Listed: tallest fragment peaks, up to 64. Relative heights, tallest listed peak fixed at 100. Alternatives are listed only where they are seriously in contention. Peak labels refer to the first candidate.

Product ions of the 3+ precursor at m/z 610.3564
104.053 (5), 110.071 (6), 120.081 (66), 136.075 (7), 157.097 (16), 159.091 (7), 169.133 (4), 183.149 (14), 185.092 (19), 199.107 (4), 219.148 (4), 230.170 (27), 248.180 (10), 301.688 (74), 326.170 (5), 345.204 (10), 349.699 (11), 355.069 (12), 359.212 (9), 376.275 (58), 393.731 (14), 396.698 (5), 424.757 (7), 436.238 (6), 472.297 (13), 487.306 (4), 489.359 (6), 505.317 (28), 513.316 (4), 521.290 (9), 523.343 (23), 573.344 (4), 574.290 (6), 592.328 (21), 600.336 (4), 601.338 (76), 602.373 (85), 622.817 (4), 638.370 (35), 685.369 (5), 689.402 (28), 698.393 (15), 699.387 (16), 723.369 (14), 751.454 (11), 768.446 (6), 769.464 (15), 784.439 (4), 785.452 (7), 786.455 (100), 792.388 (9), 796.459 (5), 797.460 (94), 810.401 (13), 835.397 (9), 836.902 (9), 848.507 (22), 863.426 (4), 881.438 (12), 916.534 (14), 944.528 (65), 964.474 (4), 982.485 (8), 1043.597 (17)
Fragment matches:
* 120.081 = imm. F
* 157.097 = int PS-CO
* 185.092 = int PS
* 230.170 = whole tag
* 301.688 = y3++
* 326.170 = int EPV
* 345.204 = y4++
* 359.212 = b1
* 376.275 = y1
* 393.731 = y5++
* 472.297 = b2
* 487.306 = y2-H2O
* 505.317 = y2
* 573.344 = a3
* 601.338 = b3
* 602.373 = y3
* 689.402 = y4
* 698.393 = b4
* 768.446 = y5-H2O
* 769.464 = a5
* 786.455 = y5
* 797.460 = b5
* 916.534 = a6
* 944.528 = b6
* 1043.597 = b7
Assignment: (tmt)-EIEPVFVPSPEK(tmt)
Estimated probability: 90%
Other candidates: none
Formula: C80[13C]8H139N15[15N]2O24 | Monoisotopic mass: 1828.0388 Da | Intensity explained: 70% | Backbone bonds with an ion: 11 of 11 | Protein's organism: Chaetomium thermophilum | Order taken from the database: none

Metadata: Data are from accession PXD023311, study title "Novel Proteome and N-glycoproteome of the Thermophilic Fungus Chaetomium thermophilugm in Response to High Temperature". The analysed material came from Thermochaetoides thermophila. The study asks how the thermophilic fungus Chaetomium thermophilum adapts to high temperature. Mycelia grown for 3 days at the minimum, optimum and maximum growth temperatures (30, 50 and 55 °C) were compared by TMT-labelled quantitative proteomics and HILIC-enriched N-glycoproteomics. Sample details: strain: CGMCC 3.17990; material: mycelium; medium: CCM medium; time: 3 days growth; temperature: 30, 50 and 55 °C mixed in one TMT set; fraction: 13. The digesting enzyme was trypsin. MS2 spectra: HCD, acquired on Q Exactive Plus.